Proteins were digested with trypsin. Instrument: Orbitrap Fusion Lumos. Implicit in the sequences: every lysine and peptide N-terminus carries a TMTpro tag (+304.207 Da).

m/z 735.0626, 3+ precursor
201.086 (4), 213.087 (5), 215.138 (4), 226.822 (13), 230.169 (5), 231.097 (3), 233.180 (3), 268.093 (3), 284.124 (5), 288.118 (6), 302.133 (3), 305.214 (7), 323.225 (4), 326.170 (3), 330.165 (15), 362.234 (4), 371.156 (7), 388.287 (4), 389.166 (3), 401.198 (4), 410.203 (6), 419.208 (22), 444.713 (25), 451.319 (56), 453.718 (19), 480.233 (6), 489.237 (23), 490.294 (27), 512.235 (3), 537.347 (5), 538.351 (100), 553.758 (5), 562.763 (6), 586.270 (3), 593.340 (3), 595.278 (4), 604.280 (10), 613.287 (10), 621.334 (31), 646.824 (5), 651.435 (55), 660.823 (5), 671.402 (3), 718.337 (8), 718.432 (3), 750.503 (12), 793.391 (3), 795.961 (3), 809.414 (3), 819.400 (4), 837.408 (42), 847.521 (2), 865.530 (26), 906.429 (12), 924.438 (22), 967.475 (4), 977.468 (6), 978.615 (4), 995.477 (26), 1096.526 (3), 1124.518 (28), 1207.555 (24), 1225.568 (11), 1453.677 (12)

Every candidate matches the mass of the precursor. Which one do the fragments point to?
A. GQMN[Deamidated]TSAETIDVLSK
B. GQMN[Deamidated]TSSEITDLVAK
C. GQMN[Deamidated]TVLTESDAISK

A fits best.

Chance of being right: 0.95
Peak identities:
538.351	y2
451.319	y1
651.435	y3
837.408	b5
621.334	b3
1124.518	b8
490.294	b2
995.477	b7
865.530	y5
1207.555	b9-H2O
924.438	b6
330.165	internal-TID
906.429	b6-H2O
1453.677	b11
750.503	y4
1225.568	b9
305.214	tag ion
288.118	internal-SAE
977.468	b7-H2O
284.124	internal-AET-H2O
213.087	internal-ET-H2O
215.138	internal-TI
362.234	b1
978.615	y6
201.086	internal-AE
819.400	b5-H2O
593.340	a3
809.414	a5
1096.526	a8
231.097	internal-ET
389.166	internal-TSAE
302.133	internal-AET
847.521	y5-H2O